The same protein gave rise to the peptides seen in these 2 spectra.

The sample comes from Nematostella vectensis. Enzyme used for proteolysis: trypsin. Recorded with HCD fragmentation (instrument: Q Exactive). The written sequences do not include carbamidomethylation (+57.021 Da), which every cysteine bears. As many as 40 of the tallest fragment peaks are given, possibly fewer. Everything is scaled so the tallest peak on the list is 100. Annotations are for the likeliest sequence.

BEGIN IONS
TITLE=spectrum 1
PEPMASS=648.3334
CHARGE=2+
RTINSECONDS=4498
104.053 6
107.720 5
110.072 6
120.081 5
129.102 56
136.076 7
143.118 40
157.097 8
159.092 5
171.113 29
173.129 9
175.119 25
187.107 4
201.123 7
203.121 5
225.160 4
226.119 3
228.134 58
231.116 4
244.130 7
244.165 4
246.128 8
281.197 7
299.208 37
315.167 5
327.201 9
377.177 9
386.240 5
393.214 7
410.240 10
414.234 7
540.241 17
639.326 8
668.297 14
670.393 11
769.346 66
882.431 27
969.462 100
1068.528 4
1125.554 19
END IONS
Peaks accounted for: 175.119 is y1 +R, 377.177 is y3 +SD, 540.241 is y4 +Y, 668.297 is y5 +Q, 769.346 is y6 +T, 882.431 is y7 +I, 969.462 is y8 +S, 1068.528 is y9 +V, 1125.554 is y10 +G, 171.113 is b2 +GL, 228.134 is b3 +G, 327.201 is b4 +V, 414.234 is b5 +S, 143.118 is a2, 299.208 is a4, 386.240 is a5, 639.326 is prec-18^2, 129.102 is internal GV-28, 157.097 is internal GV, 173.129 is internal SI-28, 187.107 is internal VS, 201.123 is internal SI, 226.119 is internal GVS-18, 244.130 is internal GVS, 136.076 is immonium Y
Putative peptide: GLGVSITQYSDR
How sure: very high
Could also be: -

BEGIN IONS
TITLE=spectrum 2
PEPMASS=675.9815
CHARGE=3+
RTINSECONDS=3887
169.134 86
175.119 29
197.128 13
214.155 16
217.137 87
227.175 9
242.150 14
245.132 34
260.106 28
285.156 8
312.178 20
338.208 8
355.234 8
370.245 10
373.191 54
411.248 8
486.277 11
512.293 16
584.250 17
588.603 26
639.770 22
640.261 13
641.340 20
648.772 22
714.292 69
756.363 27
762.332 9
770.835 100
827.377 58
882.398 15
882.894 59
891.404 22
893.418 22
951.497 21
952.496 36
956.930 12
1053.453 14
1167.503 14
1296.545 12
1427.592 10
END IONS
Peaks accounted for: 175.119 is y1 +R, 312.178 is y2 +H, 411.248 is y3 +V, 512.293 is y4 +T, 641.340 is y5 +E, 756.363 is y6 +D, 893.418 is y7 +H, 1053.453 is y8 +C, 1167.503 is y9 +N, 584.250 is y9^2, 1296.545 is y10 +E, 648.772 is y10^2, 1427.592 is y11 +M, 714.292 is y11^2, 770.835 is y12^2 +L, 827.377 is y13^2 +I, 891.404 is y14^2 +Q, 956.930 is y15^2 +M, 245.132 is b2 +IM, 373.191 is b3 +Q, 486.277 is b4 +I, 639.770 is y10-18^2, 640.261 is y10-17^2, 882.398 is y14-18^2, 882.894 is y14-17^2, 217.137 is a2, 214.155 is internal QI-28, 227.175 is internal IL, 242.150 is internal QI, 260.106 is internal MQ, 355.234 is internal QIL
Putative peptide: IMQILMENCHDETVHR
How sure: very high
Could also be: -

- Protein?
  Importin N-terminal domain-containing protein (NEMVEDRAFT_v1g182805, A7RWP4).

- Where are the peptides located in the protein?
  GLGVSITQYSDR (680-691), IMQILMENCHDETVHR (692-707).

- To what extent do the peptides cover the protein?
  They account for 28 of the protein's 875 residues (3%).